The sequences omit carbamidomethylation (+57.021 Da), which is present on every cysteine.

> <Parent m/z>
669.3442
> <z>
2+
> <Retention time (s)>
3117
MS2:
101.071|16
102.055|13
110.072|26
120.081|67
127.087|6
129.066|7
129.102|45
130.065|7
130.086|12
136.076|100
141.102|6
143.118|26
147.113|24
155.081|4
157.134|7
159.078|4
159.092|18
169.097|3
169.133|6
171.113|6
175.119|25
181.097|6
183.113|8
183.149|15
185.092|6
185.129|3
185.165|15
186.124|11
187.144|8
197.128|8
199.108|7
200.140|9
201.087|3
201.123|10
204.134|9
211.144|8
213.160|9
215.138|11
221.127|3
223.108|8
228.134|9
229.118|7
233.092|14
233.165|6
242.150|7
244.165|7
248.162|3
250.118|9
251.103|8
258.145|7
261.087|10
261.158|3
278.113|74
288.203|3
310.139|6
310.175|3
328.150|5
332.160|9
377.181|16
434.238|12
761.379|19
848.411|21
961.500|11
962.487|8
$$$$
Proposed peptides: {"YNVLSPTEWTK": "90%"}
Error: +5.6 ppm
Bonds covered: 7 of 10
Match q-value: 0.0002
Source protein: ABC transporter domain-containing protein (PTTT1_LOCUS23513, A0A8J9T3L7)
Species: Phaeodactylum tricornutum
Measured neutral mass: 1336.674 Da
Order not fixed by the main ion series: Y1-N2, P6-E8
Fragment matches: 102.06 = E immonium; 129.10 = y1-H2O; 130.09 = y1-NH3; 136.08 = Y immonium; 147.11 = y1; 159.09 = W immonium; 248.16 = y2; 250.12 = a2; 261.09 = b2-NH3; 278.11 = b2; 310.14 = PTE-H2O internal; 328.15 = PTE internal; 377.18 = b3; 434.24 = y3; 761.38 = y6; 848.41 = y7; 961.50 = y8

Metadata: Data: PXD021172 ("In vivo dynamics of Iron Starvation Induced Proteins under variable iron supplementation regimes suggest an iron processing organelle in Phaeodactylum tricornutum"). The sample analysed here came from Phaeodactylum tricornutum. The sample: material: cells. The protease here was trypsin. Run on Q Exactive Plus.